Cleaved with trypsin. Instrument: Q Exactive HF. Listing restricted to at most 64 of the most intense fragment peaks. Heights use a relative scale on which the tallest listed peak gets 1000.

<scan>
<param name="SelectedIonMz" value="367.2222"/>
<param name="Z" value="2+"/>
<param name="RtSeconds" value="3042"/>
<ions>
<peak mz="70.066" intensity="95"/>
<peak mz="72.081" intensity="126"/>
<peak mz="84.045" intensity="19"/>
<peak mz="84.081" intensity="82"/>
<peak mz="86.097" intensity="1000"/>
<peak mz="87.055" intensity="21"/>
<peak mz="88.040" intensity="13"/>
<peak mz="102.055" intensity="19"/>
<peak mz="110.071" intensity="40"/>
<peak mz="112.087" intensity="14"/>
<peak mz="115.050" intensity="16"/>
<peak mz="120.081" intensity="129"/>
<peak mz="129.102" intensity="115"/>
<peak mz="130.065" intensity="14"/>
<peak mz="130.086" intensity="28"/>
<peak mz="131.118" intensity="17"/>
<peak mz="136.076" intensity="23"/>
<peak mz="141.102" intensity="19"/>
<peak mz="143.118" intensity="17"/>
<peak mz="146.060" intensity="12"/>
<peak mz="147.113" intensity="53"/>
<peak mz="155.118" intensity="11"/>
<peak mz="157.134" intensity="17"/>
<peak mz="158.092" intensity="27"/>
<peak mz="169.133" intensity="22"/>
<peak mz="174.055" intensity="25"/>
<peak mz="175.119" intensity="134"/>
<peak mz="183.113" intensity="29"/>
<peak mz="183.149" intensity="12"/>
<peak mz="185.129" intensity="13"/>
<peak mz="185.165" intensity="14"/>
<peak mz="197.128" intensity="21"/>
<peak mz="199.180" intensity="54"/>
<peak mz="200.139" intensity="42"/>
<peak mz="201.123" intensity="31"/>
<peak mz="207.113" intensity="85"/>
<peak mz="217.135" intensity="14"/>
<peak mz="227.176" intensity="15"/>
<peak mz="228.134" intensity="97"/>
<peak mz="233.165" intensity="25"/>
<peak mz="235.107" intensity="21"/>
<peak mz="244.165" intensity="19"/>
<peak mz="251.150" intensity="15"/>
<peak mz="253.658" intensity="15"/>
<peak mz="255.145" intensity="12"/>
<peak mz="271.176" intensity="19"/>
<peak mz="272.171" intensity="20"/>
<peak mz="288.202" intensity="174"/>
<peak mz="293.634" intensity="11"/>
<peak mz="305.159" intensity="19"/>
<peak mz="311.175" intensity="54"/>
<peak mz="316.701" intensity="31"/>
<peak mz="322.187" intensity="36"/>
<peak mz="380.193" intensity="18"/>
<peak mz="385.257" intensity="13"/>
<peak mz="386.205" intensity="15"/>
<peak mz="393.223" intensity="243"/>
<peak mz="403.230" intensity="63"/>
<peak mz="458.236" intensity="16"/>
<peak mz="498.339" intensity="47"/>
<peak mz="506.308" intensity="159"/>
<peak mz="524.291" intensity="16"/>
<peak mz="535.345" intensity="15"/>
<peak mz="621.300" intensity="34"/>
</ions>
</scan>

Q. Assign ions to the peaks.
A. 86.097 [immonium L/I]; 87.055 [a2]; 112.087 [immonium R-NH3]; 115.050 [b2]; 120.081 [immonium F]; 157.134 [int. IA-CO]; 158.092 [y1-NH3]; 175.119 [y1]; 185.129 [int. IA]; 199.180 [int. LI-CO]; 200.139 [a3]; 227.176 [int. LI]; 228.134 [b3]; 253.658 [y4(2+)]; 305.159 [y2-NH3]; 322.187 [y2]; 393.223 [y3]; 506.308 [y4]

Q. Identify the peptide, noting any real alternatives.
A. GGLIAFR (confidence 0.99)

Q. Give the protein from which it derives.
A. inositol-1,4-bisphosphate 1-phosphatase (100122810, A0A7M7TDD8), residues 347 to 353.

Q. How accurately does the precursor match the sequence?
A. From the calculated m/z, 367.2214, an error of +2.2 ppm follows.

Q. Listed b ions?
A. b2 and b3.